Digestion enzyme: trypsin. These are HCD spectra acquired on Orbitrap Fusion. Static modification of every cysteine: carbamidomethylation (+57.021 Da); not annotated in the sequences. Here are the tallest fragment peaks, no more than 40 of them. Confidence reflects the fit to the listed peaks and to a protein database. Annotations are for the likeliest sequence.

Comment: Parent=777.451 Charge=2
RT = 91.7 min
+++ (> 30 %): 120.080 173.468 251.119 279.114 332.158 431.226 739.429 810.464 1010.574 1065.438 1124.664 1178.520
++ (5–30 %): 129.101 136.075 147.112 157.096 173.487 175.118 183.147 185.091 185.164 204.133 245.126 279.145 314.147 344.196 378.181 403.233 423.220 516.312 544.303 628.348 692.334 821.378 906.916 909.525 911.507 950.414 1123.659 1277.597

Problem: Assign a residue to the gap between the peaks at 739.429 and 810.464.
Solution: Spacing 71.035 -> alanine (A), residue mass 71.037.

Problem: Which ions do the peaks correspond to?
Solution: 147.112 -> y1 +K; 204.133 -> y2 +G; 739.429 -> y7; 810.464 -> y8 +A; 909.525 -> y9 +V; 1010.574 -> y10 +T; 1123.659 -> y11 +I; 185.091 -> b2 +SP; 332.158 -> b3 +F; 431.226 -> b4 +V; 544.303 -> b5 +I; 129.101 -> y1-H2O; 314.147 -> b3-H2O; 157.096 -> a2; 403.233 -> a4; 516.312 -> a5; 245.126 -> PF internal; 344.196 -> PFV internal; 423.220 -> PPLD internal; 120.080 -> imm. F

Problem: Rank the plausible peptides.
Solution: SPFVITVAPPLDLGK
Conf.: confident, 99%
Probably mixed in: MFVLDEADEMLSR, 2+, precursor 778.36. Ions: 175.118 -> y1; 279.114 -> b2; 378.181 -> b3; 821.378 -> y7; 950.414 -> y8; 1065.438 -> y9; 1178.520 -> y10; 1277.597 -> y11